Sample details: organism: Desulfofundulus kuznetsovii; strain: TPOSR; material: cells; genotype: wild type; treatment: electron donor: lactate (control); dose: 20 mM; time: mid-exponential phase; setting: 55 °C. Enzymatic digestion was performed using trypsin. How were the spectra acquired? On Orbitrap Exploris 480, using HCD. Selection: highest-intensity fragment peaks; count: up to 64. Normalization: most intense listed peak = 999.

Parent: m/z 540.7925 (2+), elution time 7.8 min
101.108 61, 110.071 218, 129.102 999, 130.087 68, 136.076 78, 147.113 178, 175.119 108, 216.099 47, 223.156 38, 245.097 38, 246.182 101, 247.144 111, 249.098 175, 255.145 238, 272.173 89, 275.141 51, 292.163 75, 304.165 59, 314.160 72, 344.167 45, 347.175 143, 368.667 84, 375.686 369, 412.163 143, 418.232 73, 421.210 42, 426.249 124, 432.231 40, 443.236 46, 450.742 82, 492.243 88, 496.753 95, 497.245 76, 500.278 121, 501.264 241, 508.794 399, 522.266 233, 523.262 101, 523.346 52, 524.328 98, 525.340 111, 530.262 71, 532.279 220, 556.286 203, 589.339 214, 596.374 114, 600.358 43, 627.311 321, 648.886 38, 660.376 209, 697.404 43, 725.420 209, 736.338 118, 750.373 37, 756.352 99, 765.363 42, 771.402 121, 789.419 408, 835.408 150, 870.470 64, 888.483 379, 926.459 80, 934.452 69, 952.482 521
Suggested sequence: KYEAPM(+15.99)VVK, almost certain
Modifications: oxidation on M6
Elemental formula: C49H81N11O14S
Precursor error: +1.8 ppm
Intensity explained: 56%
Cleavages seen: 7 of 8
From protein: CO-methylating acetyl-CoA synthase corrinoid iron-sulfur protein large subunit (SAMN02745219_00979, A0A1M6DNA6)
Position in protein: 199-207
Stretches of unproven order: P5-M6
Peak identities:
ion	m/z
a1	101.108
y1-H2O	129.102
y1-NH3	130.087
imm. Y	136.076
y1	147.113
y2	246.182
b2-NH3	275.141
b2	292.163
internal-PM(+15.99)V	344.167
b6++	368.667
b3	421.210
internal-PM(+15.99)VV	443.236
b4	492.243
p-CH4SO++	508.794
y5-CH4SO	525.340
p-NH3++	532.279
y5	589.339
y6-CH4SO	596.374
y6	660.376
y7-CH4SO	725.420
b6	736.338
y7-H2O	771.402
y7	789.419
b7	835.408
b8-CH4SO	870.470
y8-CH4SO	888.483
b8	934.452
y8	952.482